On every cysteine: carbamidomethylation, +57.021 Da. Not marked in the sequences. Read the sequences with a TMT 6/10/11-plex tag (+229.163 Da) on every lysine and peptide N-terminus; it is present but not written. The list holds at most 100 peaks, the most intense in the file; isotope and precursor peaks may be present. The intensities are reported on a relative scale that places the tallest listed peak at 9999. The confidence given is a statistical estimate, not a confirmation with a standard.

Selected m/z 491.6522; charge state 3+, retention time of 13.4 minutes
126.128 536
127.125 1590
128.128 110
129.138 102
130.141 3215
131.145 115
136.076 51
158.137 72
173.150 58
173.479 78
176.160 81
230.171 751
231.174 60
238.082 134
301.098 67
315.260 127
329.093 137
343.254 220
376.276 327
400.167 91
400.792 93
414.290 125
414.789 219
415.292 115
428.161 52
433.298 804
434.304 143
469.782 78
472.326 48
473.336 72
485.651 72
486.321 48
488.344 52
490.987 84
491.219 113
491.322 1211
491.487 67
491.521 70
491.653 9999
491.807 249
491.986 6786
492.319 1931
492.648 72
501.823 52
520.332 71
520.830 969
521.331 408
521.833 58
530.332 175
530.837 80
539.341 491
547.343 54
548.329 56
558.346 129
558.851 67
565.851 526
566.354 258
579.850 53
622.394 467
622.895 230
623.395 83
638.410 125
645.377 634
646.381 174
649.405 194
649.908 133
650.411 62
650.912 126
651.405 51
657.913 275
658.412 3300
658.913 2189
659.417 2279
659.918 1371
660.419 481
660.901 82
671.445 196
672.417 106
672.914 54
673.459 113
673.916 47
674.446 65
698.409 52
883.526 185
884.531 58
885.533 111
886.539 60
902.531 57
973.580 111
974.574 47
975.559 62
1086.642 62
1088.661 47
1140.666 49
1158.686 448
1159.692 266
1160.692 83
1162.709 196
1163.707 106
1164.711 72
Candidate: LAGKPDGK (confidence 0.99)
PTMs: only the fixed ones
Cleavages seen: 7 of 7
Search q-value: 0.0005
Observed mass: 1471.935 Da
Order not shown by the fragments: none
Peak labels:
126.128	tag reporter
127.125	tag reporter
128.128	tag reporter
129.138	tag reporter
130.141	tag reporter
131.145	tag reporter
230.171	cleaved tag
231.174	cleaved tag isotope
315.260	a1
343.254	b1
376.276	y1
414.290	b2
414.789	b4²⁺
415.292	b4²⁺ isotope
433.298	y2
434.304	y2 isotope
485.651	parent-H2O³⁺
486.321	AGK internal
491.653	parent³⁺
491.986	parent³⁺ isotope
492.319	parent³⁺ 2nd isotope
501.823	y5²⁺
520.830	b6²⁺
521.331	b6²⁺ isotope
521.833	b6²⁺ 2nd isotope
530.332	y6²⁺
530.837	y6²⁺ isotope
548.329	y3
565.851	y7²⁺
566.354	y7²⁺ isotope
645.377	y4
646.381	y4 isotope

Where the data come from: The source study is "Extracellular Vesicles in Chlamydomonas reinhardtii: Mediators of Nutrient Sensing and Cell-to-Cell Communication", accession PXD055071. Material from Chlamydomonas reinhardtii was analysed. Sample details: material: extracellular vesicles from culture medium. Protease for the digest: trypsin. For these measurements the instrument was Orbitrap Fusion and fragmentation was done by HCD.